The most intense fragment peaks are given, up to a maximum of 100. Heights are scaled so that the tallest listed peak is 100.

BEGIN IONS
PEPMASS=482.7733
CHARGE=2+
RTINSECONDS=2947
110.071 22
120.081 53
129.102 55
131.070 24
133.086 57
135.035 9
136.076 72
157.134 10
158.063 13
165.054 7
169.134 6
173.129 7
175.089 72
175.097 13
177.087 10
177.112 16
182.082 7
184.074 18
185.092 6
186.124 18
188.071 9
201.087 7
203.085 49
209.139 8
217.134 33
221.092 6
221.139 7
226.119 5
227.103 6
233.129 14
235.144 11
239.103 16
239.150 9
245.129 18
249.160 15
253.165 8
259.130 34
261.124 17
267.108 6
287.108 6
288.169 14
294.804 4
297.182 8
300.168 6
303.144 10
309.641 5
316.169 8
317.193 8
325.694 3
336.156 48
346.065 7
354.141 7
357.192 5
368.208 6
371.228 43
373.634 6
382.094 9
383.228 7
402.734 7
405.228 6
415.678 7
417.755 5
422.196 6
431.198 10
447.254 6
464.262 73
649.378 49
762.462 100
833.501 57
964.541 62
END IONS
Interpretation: MALGKFRAA
Assignment confidence: 99%
Lower-ranked matches: nothing close
Calculated monoisotopic mass: 963.5324 Da
Mass error: -0.4 ppm
Matched intensity: 40%
Backbone bonds with an ion: 6 of 8
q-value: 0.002
Protein match: Serine/threonine-protein phosphatase 5 (PPP5C, P53041)
Residues: 107-115
Order not fixed by the main ion series: G4-K5
Peak labels:
* 762.46 = y7
* 464.26 = y4
* 175.09 = a2
* 964.54 = p
* 833.50 = y8
* 120.08 = F immonium
* 203.09 = b2
* 649.38 = y6
* 316.17 = b3
* 317.19 = y3
* 402.73 = b7 2+
* 300.17 = y3-NH3

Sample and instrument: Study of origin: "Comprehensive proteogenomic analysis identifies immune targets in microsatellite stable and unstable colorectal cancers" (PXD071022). Derived from Homo sapiens. Conditions of this sample: material: primary tumor tissue (colon); clinical group: colorectal adenocarcinoma; extract: HLA class I peptides (W6/32 immunoprecipitation). The peptides were analyzed without enzymatic digestion. Source instrument: Orbitrap Ascend.